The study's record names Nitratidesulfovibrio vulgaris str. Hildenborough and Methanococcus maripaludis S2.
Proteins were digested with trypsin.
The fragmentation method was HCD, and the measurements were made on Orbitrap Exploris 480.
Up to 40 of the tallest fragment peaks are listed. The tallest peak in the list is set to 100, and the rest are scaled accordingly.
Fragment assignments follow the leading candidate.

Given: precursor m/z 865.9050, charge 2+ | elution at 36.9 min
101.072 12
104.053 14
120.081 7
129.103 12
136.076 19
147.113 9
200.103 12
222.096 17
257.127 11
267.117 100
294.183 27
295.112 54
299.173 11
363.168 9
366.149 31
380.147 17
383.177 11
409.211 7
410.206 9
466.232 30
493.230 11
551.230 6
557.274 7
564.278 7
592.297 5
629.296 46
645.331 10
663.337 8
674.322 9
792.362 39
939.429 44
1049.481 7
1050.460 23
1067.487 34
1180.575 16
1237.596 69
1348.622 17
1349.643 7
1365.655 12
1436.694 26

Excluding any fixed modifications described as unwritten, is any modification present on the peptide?
No modification to report.

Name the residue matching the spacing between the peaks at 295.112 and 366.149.
The separation is 71.037, consistent with alanine (A) at residue mass 71.037.

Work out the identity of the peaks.
y1 +K at 147.113, y2 +F at 294.183, y3 +D at 409.211, y4 +G at 466.232, y5 +Y at 629.296, y8 +QFY at 1067.487, y9 +L at 1180.575, y10 +G at 1237.596, y11 +Q at 1365.655, y12 +A at 1436.694, b2 +MY at 295.112, b3 +A at 366.149, b5 +QG at 551.230, y1-H2O at 129.103, y8-H2O at 1049.481, y8-NH3 at 1050.460, y11-NH3 at 1348.622, y11-H2O++ at 674.322, a2 at 267.117, int. AQ at 200.103, int. AQG at 257.127, int. QGL at 299.173, int. YAQ at 363.168, imm Q at 101.072, imm M at 104.053, imm F at 120.081, imm Y at 136.076

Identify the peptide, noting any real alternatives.
MYAQGLQFYYGDFK
P(correct): 99%
Other contenders: none close